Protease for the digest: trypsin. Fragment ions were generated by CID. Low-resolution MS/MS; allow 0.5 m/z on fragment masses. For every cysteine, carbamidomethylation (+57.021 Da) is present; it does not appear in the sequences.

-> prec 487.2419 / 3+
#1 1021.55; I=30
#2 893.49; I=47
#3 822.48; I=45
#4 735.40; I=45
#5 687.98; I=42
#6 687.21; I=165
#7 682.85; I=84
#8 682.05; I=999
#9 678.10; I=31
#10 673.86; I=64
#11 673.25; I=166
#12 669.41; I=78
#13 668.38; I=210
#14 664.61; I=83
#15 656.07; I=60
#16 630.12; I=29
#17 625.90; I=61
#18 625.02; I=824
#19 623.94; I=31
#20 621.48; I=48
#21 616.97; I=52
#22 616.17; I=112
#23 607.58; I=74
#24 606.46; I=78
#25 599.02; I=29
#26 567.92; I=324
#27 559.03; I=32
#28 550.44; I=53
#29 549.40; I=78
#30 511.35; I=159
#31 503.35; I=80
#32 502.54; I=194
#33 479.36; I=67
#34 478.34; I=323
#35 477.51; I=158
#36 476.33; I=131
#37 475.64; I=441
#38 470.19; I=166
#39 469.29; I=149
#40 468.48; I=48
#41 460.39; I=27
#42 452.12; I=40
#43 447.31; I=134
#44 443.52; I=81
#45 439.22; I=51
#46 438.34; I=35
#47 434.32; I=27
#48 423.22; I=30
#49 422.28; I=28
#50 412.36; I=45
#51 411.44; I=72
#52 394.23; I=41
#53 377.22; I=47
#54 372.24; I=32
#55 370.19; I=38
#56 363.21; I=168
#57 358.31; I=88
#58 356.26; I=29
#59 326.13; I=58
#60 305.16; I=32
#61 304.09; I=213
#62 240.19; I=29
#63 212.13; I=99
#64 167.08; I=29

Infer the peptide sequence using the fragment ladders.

For precursor m/z 487.2419 and charge 3+: neutral mass 1458.704 Da.

y series, C-terminal end first, starting from the mass of water plus a proton (19.018):
y? 363.21: +344.19 = an unassigned stretch
y? 478.34: +115.13 = D
y? 606.46: +128.12 = K/Q
y? 735.40: +128.94 = E
y? 822.48: +87.08 = S
y? 893.49: +71.01 = A
y? 1021.55: +128.06 = K/Q
What is left from the last y ion to MH+: 438.16 = an unassigned stretch

b series (read from the N-terminus; start 1.007, a proton):
b2 212.13: +211.12 = a gap, perhaps N + P
b3 326.13: +114.00 = N
b4 439.22: +113.09 = L/I

Reading, N- to C-terminus: <gap 211.12>NL(K/Q)ASE(K/Q)D<gap 344.19> (unresolved stretches are given as masses). Any L could be I.

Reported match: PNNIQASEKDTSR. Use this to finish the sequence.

The gap of 211.12 is PN, calculated 211.096.
The gap of 344.19 is TSR, calculated 344.181.
Whole peptide: calculated 1458.706 Da, measured 1458.704.

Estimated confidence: very strong
Ions assigned: 212.13 [b2]; 304.09 [y5(2+)]; 326.13 [b3]; 363.21 [y3]; 422.28 [b4-17]; 439.22 [b4]; 447.31 [y8(2+)]; 478.34 [y4]; 479.36 [y4 isotope]; 502.54 [y9-18(2+)]; 511.35 [y9(2+)]; 567.92 [y10(2+)]; 606.46 [y5]; 625.02 [y11(2+)]; 682.05 [y12(2+)]; 735.40 [y6]; 822.48 [y7]; 893.49 [y8]; 1021.55 [y9]